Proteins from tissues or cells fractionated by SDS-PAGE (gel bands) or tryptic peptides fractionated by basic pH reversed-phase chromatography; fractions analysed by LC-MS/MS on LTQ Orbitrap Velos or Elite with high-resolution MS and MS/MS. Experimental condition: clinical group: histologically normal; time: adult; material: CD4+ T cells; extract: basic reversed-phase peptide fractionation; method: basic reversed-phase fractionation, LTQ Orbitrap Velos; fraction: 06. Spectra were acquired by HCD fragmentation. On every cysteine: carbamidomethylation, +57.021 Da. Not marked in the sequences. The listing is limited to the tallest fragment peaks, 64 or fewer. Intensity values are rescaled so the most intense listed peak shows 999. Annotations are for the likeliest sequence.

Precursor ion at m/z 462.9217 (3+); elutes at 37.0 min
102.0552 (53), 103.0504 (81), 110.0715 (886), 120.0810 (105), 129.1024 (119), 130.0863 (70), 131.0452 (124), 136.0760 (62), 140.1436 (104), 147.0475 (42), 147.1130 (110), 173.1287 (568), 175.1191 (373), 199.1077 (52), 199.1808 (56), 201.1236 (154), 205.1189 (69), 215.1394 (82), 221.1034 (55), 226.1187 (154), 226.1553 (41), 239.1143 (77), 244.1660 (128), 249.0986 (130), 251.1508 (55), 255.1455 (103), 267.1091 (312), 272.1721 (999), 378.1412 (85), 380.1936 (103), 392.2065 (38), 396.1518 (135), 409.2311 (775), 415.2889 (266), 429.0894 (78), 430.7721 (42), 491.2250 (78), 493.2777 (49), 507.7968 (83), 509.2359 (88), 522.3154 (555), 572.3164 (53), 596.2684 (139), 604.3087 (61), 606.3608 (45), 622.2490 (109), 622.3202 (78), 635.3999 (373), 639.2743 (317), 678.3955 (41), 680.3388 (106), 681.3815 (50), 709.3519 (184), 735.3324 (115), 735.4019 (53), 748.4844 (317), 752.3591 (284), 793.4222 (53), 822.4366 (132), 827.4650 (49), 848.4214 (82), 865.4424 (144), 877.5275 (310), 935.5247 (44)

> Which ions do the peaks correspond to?
175.1191 y1+, 272.1721 y2+, 409.2311 y3+, 205.1189 y3++, 522.3154 y4+, 635.3999 y5+, 748.4844 y6+, 877.5275 y7+, 507.7968 y8++, 572.3164 y9++, 131.0452 b1+, 639.2743 b5+, 752.3591 b6+, 865.4424 b7+, 255.1455 y2-NH3+, 392.2065 y3-NH3+, 226.1187 b2-H2O+, 103.0504 a1+, 239.1143 int EH-CO, 249.0986 int EH-H2O, 251.1508 int LH, 267.1091 int EH, 378.1412 int EHE-H2O, 380.1936 int LEH, 396.1518 int EHE, 493.2777 int HEIL, 509.2359 int LEHE, 102.0552 imm E, 110.0715 imm H

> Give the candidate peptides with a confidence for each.
1) [Carbamyl]-SLEHEILLHPR (99%)

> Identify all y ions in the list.
y1, y2, y3, y4, y5, y6, y7, y8 and y9.

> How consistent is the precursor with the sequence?
Taking 462.9211 as the calculated m/z, the error equals +1.2 ppm.

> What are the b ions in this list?
b1, b5, b6 and b7.

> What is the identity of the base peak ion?
Ion y2+ is the peak at m/z 272.1721: the last 2 residues (PR), charge 1+.